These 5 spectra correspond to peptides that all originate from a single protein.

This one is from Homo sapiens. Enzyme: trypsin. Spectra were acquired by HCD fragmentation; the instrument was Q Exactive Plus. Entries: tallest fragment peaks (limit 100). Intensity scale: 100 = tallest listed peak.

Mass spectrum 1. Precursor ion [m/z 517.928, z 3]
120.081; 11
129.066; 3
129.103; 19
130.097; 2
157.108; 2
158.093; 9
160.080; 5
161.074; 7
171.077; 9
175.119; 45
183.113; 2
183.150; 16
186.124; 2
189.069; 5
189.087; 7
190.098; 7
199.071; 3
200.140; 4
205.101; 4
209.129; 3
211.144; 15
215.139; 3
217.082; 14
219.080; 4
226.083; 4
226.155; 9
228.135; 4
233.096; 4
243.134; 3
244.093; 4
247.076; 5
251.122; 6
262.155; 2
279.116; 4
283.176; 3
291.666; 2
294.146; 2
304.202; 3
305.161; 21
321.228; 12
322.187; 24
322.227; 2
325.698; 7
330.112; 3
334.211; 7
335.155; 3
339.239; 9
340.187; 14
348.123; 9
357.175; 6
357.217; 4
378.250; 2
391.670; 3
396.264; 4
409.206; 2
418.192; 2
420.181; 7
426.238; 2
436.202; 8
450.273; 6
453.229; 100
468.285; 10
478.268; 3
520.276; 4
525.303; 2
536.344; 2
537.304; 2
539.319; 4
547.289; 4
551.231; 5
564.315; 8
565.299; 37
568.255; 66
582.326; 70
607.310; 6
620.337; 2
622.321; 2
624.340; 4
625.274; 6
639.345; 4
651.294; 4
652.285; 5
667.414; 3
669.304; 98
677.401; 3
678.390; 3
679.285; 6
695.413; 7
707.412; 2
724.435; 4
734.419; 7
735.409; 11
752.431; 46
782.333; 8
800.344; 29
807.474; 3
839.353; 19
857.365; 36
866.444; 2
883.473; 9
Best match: KPLENLGMTDMFR
Estimated confidence: 99%
Other possibilities: nothing close
Labelled peaks:
* 453.23 = y3
* 669.30 = y5
* 582.33 = b5
* 568.26 = y4
* 752.43 = b7
* 175.12 = y1
* 565.30 = b5-NH3
* 857.37 = y7
* 800.34 = y6
* 322.19 = y2
* 305.16 = y2-NH3
* 839.35 = y7-H2O
* 183.15 = internal PL-CO
* 211.14 = internal PL
* 340.19 = internal PLE
* 217.08 = internal TD
* 321.23 = b3-H2O
* 120.08 = immonium F
* 735.41 = b7-NH3
* 468.29 = b4
* 883.47 = b8
* 226.16 = b2
* 348.12 = internal MTD
* 158.09 = y1-NH3
* 339.24 = b3
* 564.32 = b5-H2O
* 782.33 = y6-H2O
* 436.20 = y3-NH3
* 161.07 = internal GM-CO
* 189.09 = internal TD-CO
* 695.41 = b6
* 734.42 = b7-H2O
* 420.18 = y7-H2O++
* 450.27 = b4-H2O
* 251.12 = internal MF-CO
* 357.18 = internal LEN
* 247.08 = internal DM
* 551.23 = y4-NH3
* 189.07 = internal GM
* 219.08 = internal DM-CO
* 244.09 = internal EN
* 651.29 = y5-H2O
* 200.14 = internal NL-CO
* 624.34 = internal PLENLG
* 205.10 = internal MT-CO
* 724.44 = a7
* 226.08 = internal EN-H2O
* 233.10 = internal MT
* 279.12 = internal MF
* 228.14 = internal NL
* 243.13 = internal LE
* 391.67 = y6-H2O++
* 199.07 = internal TD-H2O
* 667.41 = a6
* 677.40 = b6-H2O
* 209.13 = b2-NH3
* 330.11 = internal MTD-H2O
* 678.39 = b6-NH3
* 215.14 = internal LE-CO
* 335.16 = y5++
* 291.67 = b5++
* 866.44 = b8-NH3
* 157.11 = y1-H2O

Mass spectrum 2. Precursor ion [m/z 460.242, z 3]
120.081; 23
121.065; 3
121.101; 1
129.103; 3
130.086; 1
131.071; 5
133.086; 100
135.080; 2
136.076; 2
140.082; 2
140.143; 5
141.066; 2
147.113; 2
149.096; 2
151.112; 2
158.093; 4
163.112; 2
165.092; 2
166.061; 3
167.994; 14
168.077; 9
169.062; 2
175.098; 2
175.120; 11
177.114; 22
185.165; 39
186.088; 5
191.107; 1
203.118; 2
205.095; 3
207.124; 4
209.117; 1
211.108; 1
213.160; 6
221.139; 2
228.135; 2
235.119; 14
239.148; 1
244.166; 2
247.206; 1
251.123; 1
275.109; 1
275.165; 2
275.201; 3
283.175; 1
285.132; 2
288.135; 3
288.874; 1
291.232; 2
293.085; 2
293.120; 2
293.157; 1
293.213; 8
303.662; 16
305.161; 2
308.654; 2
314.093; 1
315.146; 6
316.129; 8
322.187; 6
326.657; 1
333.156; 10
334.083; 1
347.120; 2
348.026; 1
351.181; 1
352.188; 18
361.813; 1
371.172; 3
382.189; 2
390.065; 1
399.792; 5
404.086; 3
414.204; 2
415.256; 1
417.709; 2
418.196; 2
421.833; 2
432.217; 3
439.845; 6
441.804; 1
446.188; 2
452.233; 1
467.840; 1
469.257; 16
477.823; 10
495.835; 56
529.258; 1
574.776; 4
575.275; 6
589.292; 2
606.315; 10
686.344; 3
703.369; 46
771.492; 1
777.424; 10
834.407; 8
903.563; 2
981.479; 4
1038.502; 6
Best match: LVQGFMPHFFR
Estimated confidence: 99%
Other possibilities: nothing close
Labelled peaks:
* 703.37 = y5
* 185.17 = a2
* 120.08 = immonium F
* 352.19 = y5++
* 303.66 = y4++
* 469.26 = y3
* 175.12 = y1
* 606.32 = y4
* 333.16 = internal QGF
* 834.41 = y6
* 213.16 = b2
* 1038.50 = y8
* 322.19 = y2
* 575.28 = y9-NH3++
* 981.48 = y7
* 158.09 = y1-NH3
* 686.34 = y5-NH3
* 305.16 = y2-NH3
* 382.19 = internal PHF
* 589.29 = y4-NH3
* 417.71 = y6++
* 452.23 = y3-NH3
* 529.26 = internal PHFF

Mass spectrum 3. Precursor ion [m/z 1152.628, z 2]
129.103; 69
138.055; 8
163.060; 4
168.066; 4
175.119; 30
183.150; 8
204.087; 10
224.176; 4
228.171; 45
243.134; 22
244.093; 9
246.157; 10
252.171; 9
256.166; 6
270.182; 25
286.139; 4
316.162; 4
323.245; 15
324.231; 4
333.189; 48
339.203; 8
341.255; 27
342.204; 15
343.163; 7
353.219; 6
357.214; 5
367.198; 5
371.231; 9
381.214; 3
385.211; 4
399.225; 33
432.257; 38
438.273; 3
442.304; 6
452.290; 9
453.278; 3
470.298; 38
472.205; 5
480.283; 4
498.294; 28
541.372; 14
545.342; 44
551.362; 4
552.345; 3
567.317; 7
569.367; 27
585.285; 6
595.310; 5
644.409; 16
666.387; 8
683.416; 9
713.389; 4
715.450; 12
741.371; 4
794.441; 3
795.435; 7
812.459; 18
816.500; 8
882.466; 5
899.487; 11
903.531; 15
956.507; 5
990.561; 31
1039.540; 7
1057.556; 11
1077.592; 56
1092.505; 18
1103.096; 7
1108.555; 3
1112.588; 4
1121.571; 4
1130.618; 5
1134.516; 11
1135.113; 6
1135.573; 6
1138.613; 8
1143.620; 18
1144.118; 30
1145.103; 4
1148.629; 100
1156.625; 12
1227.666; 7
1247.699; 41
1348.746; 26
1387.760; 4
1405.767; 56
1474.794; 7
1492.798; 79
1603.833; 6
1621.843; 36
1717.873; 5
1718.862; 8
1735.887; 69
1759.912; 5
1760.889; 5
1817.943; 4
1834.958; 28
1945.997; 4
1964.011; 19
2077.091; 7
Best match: VKIEVNESGTVASSSTAVIVSAR
Estimated confidence: 99%
Other possibilities: nothing close
Labelled peaks:
* 1148.63 = y12
* 1492.80 = y16
* 1735.89 = y18
* 1077.59 = y11
* 1405.77 = y15
* 333.19 = y3
* 228.17 = b2
* 545.34 = y5
* 1247.70 = y13
* 470.30 = b4
* 432.26 = y4
* 1621.84 = y17
* 990.56 = y10
* 1144.12 = parent-NH3++
* 175.12 = y1
* 1834.96 = y19
* 341.26 = b3
* 569.37 = b5
* 1348.75 = y14
* 243.13 = internal IE
* 1964.01 = y20
* 1143.62 = parent-H2O++
* 812.46 = b7
* 644.41 = y6
* 323.25 = b3-H2O
* 342.20 = internal IEV
* 903.53 = y9
* 541.37 = a5
* 1156.63 = b11
* 715.45 = y7
* 899.49 = b8
* 1057.56 = b10
* 246.16 = y2
* 452.29 = b4-H2O
* 244.09 = internal NE
* 683.42 = b6
* 371.23 = internal KIE
* 1138.61 = b11-H2O
* 816.50 = y8
* 1718.86 = y18-NH3
* 666.39 = b6-NH3
* 1227.67 = b12
* 343.16 = internal EVN
* 1103.10 = y22++
* 1039.54 = b10-H2O
* 1474.79 = y16-H2O
* 2077.09 = y21
* 1603.83 = y17-H2O
* 442.30 = a4
* 353.22 = internal KIE-H2O
* 956.51 = b9
* 882.47 = b8-NH3
* 1759.91 = b18
* 1717.87 = y18-H2O
* 1130.62 = y12-H2O
* 472.21 = internal EVNE
* 1387.76 = y15-H2O
* 551.36 = b5-H2O
* 1817.94 = y19-NH3
* 316.16 = y3-NH3
* 324.23 = b3-NH3
* 1946.00 = y20-H2O
* 794.44 = b7-H2O
* 552.35 = b5-NH3

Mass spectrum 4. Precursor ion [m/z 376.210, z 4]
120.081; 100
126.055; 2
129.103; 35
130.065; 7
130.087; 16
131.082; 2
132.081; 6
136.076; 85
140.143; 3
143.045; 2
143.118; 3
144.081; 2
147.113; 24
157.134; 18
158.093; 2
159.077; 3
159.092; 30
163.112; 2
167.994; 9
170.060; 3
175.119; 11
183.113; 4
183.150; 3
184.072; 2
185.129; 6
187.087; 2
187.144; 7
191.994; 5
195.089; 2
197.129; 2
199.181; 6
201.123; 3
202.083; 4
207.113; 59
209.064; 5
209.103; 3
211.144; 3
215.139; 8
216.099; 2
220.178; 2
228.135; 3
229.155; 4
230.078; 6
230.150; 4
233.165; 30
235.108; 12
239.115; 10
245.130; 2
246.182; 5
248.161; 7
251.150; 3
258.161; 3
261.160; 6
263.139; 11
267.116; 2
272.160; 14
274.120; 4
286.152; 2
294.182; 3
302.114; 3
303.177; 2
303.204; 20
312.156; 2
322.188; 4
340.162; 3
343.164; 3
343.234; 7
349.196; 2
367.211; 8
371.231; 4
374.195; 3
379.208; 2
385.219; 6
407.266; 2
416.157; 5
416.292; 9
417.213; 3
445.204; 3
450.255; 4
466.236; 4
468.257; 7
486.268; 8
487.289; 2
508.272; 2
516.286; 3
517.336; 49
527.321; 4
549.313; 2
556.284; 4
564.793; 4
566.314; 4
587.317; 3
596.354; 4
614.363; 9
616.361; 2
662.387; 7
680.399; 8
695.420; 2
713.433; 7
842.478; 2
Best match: FIINDWVKTHTK
Estimated confidence: 99%
Other possibilities: nothing close
Labelled peaks:
* 120.08 = immonium F
* 129.10 = y1-H2O
* 159.09 = immonium W
* 233.17 = a2
* 147.11 = y1
* 130.09 = y1-NH3
* 614.36 = y5
* 486.27 = y4
* 367.21 = y3-H2O
* 248.16 = y2
* 713.43 = y6
* 468.26 = y4-H2O
* 261.16 = b2
* 385.22 = y3
* 416.16 = internal NDW
* 556.28 = y9-NH3++
* 564.79 = y9++
* 596.35 = y5-H2O
* 230.15 = y2-H2O
* 450.26 = y7++
* 343.16 = internal IND
* 340.16 = internal THT
* 695.42 = y6-H2O

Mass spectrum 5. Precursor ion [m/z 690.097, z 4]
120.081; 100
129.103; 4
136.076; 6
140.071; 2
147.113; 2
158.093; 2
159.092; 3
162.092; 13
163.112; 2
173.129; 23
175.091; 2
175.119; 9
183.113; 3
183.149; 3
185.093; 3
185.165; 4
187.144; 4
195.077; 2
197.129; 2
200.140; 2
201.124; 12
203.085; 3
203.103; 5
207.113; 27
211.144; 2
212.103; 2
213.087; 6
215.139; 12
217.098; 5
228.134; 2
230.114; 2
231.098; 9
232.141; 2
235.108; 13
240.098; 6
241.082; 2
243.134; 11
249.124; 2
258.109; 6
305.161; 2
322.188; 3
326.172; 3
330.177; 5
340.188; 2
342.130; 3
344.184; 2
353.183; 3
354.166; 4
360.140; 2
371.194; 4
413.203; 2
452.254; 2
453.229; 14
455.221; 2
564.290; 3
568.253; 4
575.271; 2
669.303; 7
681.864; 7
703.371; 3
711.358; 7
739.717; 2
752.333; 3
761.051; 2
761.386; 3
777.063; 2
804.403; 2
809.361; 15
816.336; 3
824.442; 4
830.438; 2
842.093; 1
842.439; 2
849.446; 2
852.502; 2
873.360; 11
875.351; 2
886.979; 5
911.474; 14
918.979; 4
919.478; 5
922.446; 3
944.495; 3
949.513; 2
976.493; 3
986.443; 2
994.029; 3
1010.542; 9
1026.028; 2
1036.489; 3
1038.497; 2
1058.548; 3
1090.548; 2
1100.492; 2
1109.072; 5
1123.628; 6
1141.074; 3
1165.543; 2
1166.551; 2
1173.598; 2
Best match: FSLETEVDLRKPLENLGM(+15.99)TDMFR
Estimated confidence: 99%
Other possibilities: nothing close
Labelled peaks:
* 120.08 = immonium F
* 207.11 = a2
* 173.13 = internal SL-CO
* 809.36 = y7-CH4SO
* 453.23 = y3
* 235.11 = b2
* 201.12 = internal SL
* 215.14 = internal LE-CO
* 873.36 = y7
* 243.13 = internal LE
* 175.12 = y1
* 231.10 = internal ET
* 669.30 = y5
* 213.09 = internal ET-H2O
* 886.98 = y15-CH4SO++
* 919.48 = y15++ isotope
* 1109.07 = y19-CH4SO++
* 203.10 = internal ET-CO
* 217.10 = b2-H2O
* 568.25 = y4
* 918.98 = y15++
* 1141.07 = y19++
* 944.50 = y16-CH4SO++
* 342.13 = internal ETE-H2O
* 761.39 = y19+++ isotope
* 183.15 = internal PL-CO
* 326.17 = internal LET-H2O
* 1036.49 = y9-CH4SO
* 816.34 = y6
* 322.19 = y2
* 1058.55 = y18-CH4SO++
* 922.45 = y8-CH4SO
* 976.49 = y16++
* 994.03 = y17-CH4SO++
* 183.11 = internal SL-H2O
* 200.14 = internal NL-CO
* 1026.03 = y17++
* 211.14 = internal PL
* 1100.49 = y9
* 1090.55 = y18++
* 986.44 = y8
* 344.18 = internal LET
* 305.16 = y2-NH3
* 360.14 = internal ETE
* 761.05 = y19+++
* 158.09 = y1-NH3
* 340.19 = internal PLE
* 228.13 = internal NL

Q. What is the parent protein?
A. Plasminogen activator inhibitor 1 (SERPINE1, P05121).

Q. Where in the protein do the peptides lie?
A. LVQGFMPHFFR (128-138), FIINDWVKTHTK (157-168), FSLETEVDLRKPLENLGMTDMFR (301-323), KPLENLGMTDMFR (311-323), VKIEVNESGTVASSSTAVIVSAR (347-369).

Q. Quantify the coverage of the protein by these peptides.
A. 17%, that is 69 of 402 residues.